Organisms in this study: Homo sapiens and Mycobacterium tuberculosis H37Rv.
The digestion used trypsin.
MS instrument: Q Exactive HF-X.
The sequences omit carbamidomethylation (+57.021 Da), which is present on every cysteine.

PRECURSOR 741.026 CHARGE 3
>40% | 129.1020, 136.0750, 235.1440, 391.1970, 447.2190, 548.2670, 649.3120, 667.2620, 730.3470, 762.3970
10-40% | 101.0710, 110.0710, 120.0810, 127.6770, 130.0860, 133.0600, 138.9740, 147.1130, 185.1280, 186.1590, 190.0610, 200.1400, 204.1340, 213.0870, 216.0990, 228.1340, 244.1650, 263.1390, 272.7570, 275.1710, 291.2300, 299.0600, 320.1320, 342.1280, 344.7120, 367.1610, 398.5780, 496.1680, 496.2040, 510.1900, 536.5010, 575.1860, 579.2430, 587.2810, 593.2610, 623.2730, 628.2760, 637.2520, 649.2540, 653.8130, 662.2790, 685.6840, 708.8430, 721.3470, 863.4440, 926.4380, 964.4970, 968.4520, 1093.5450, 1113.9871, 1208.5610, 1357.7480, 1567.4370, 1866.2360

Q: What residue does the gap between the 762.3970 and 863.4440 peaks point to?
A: A difference of 101.0470 is observed; it matches threonine (T), residue mass 101.0477.

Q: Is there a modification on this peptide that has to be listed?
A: Nope.

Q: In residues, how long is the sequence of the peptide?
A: Residues: 22.

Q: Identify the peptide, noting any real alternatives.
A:
1. YVQVNGTPGPDETTLTTGDAGK (confidence 99%)

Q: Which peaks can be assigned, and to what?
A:
| m/z | ion |
|---|---|
| 147.1130 | y1 |
| 204.1340 | y2 |
| 275.1710 | y3 |
| 447.2190 | y5 |
| 548.2670 | y6 |
| 649.3120 | y7 |
| 762.3970 | y8 |
| 863.4440 | y9 |
| 964.4970 | y10 |
| 1093.5450 | y11 |
| 1208.5610 | y12 |
| 730.3470 | y15++ |
| 263.1390 | b2 |
| 391.1970 | b3 |
| 129.1020 | y1-H2O |
| 130.0860 | y1-NH3 |
| 721.3470 | y15-H2O++ |
| 587.2810 | b5-NH3 |
| 235.1440 | a2 |
| 200.1400 | internal VQ-CO |
| 213.0870 | internal PD |
| 228.1340 | internal VQ |
| 342.1280 | internal PDE |
| 367.1610 | internal PGPD |
| 496.2040 | internal PGPDE |
| 101.0710 | imm Q |
| 136.0750 | imm Y |

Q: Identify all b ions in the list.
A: b2 and b3.

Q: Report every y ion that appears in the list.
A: y1, y2, y3, y5, y6, y7, y8, y9, y10, y11, y12 and y15.

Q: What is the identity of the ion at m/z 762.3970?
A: m/z 762.3970 is assigned as y8, that is, the last 8 residues (LTTGDAGK), charge 1+.